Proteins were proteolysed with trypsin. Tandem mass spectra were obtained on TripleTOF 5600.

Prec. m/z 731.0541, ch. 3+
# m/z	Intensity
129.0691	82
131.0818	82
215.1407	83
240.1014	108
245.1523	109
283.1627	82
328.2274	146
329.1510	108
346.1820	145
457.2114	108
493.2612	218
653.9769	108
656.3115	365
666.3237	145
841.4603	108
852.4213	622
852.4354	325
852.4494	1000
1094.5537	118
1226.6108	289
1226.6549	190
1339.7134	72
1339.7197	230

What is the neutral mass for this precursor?
Applying (m/z − 1.00728) × 3 yields 2190.140 Da.

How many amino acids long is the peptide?
Residue count: 19.

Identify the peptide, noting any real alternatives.
TLIAELEAQQELPVYFGNR (0.99)

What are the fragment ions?
215.1407 b2, 328.2274 b3, 329.1510 y3-NH3, 346.1820 y3, 493.2612 y4, 656.3115 y5, 841.4603 b8, 852.4354 y7, 1094.5537 y9, 1226.6108 b11, 1339.7134 b12

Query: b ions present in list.
b2, b3, b8, b11 and b12.

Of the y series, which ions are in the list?
y3, y4, y5, y7 and y9.

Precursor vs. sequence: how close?
Error +3.8 ppm vs. calculated m/z 731.0513.

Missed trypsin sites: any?
Missed sites: 0.